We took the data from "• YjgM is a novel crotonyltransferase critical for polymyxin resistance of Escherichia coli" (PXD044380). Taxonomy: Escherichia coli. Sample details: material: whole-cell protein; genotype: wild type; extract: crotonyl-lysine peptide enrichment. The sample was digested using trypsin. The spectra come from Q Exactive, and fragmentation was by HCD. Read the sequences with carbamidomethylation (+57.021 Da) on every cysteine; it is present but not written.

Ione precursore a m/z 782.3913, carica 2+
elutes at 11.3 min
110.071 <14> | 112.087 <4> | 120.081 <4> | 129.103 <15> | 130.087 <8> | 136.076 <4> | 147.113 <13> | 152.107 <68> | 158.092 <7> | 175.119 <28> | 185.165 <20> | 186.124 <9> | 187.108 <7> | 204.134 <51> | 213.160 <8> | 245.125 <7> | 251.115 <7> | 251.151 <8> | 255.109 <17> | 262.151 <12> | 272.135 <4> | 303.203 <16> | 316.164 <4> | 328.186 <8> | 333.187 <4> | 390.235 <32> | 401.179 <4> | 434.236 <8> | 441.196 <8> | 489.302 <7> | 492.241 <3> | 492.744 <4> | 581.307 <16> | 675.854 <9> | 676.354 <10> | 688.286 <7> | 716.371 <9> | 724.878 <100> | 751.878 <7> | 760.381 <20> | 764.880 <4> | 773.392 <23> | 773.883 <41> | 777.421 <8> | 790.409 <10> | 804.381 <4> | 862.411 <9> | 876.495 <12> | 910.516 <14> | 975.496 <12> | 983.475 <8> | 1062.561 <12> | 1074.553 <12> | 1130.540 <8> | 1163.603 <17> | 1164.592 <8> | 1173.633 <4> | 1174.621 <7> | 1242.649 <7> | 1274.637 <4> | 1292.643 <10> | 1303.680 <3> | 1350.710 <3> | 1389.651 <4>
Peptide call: DRETGEVK[Crotonyl]FTASR
ID confidence: secure, 99%
Modifications: crotonylation on K8
Molecular formula: C66H106N20O24
Matched intensity: 46%
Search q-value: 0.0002
Protein match: Catalase-peroxidase (katG, P13029)
Location: 667-679
Taxon: Escherichia coli
Residues the ladder does not order: G5-E6
Matched peaks:
112.09: imm(R-17)
120.08: imm(F)
158.09: y1-17
175.12: y1
245.13: y2-17
255.11: b2-17
262.15: y2
272.14: b2
316.16: y3-17
333.19: y3
401.18: b3
434.24: y4
492.24: b8^2
492.74: b8^2 M+1
581.31: y5
688.29: b6
716.37: y12-17^2
724.88: y12^2
773.39: precursor-18^2
773.88: precursor-17^2
777.42: y6
876.50: y7
983.48: b8
1062.56: y9
1130.54: b9
1163.60: y10
1274.64: y11-18
1292.64: y11
1389.65: b12